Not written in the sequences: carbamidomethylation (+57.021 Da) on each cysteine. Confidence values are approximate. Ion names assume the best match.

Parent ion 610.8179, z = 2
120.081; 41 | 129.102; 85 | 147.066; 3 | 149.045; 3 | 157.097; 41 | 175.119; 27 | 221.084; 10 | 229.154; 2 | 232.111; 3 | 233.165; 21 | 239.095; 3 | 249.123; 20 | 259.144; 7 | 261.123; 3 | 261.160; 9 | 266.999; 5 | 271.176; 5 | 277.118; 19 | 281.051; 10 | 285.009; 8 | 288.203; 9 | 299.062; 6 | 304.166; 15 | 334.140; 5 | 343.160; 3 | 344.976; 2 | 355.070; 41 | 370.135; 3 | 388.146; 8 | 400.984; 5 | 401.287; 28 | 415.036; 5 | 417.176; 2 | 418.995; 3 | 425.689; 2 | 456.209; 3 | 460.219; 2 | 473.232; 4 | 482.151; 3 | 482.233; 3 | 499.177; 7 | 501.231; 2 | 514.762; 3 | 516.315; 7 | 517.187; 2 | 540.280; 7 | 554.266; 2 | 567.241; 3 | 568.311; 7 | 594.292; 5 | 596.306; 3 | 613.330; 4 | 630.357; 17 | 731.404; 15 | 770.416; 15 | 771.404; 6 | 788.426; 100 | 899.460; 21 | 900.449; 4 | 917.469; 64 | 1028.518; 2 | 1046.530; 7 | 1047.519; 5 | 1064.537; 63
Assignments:
- 175.119: y1
- 288.203: y2
- 401.287: y3
- 516.315: y4
- 630.357: y5
- 731.404: y6
- 788.426: y7
- 917.469: y8
- 1064.537: y9
- 157.097: b1
- 304.166: b2
- 271.176: y2-NH3
- 613.330: y5-NH3
- 770.416: y7-H2O
- 771.404: y7-NH3
- 899.460: y8-H2O
- 900.449: y8-NH3
- 1047.519: y9-NH3
- 129.102: a1
- 249.123: int FE-CO
- 277.118: int FE
- 334.140: int FEG
- 343.160: int NDI
- 388.146: int GTND
- 120.081: imm F
What it could be:
#1 [+43.0058]-IFEGTNDILR 99%
Mass error: +1.3 ppm
Intensity explained: 74%
Cleavages seen: 9 of 9
Source protein: Very long-chain specific acyl-CoA dehydrogenase, mitochondrial (ACADVL, P49748)
Protein's organism: Homo sapiens
Observed mass: 1219.621 Da

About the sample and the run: The sample was prepared from Homo sapiens. Experimental condition: clinical group: histologically normal; time: adult; material: monocytes; extract: basic reversed-phase peptide fractionation; method: basic reversed-phase fractionation, LTQ Orbitrap Elite; fraction: 26. Proteins were digested with trypsin. MS/MS fragmentation: HCD.